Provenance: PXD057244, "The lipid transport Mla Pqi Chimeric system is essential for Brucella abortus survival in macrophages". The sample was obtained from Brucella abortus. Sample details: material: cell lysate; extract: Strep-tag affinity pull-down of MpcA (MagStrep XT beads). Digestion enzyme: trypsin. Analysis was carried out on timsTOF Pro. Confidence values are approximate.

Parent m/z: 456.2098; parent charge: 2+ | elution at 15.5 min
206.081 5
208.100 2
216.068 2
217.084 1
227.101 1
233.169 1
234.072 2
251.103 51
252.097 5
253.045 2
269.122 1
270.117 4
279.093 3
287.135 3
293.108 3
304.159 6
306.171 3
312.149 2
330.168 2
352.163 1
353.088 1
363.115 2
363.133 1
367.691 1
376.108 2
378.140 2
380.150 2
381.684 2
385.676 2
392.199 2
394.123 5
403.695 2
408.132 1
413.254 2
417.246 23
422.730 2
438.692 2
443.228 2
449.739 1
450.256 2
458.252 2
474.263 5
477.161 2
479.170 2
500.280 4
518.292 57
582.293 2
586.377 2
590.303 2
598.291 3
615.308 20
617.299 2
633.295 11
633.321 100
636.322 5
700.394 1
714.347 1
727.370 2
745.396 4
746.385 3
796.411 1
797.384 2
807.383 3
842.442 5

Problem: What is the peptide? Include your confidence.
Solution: DYDTIER - 98%

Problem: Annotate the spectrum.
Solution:
633.321: y5+
518.292: y4+
251.103: a2+
417.246: y3+
615.308: y5-H2O+
304.159: y2+
394.123: b3+
500.280: y4-H2O+
287.135: y2-NH3+
279.093: b2+
330.168: DTI internal
477.161: b4-H2O+
376.108: b3-H2O+

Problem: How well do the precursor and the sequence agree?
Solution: m/z calculated: 456.2089. Resulting error: +2.0 ppm.

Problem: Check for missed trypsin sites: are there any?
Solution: No missed cleavages.

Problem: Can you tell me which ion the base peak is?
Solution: The ion observed at m/z 633.321 is y5+. It represents the last 5 residues (DTIER), charge 1+.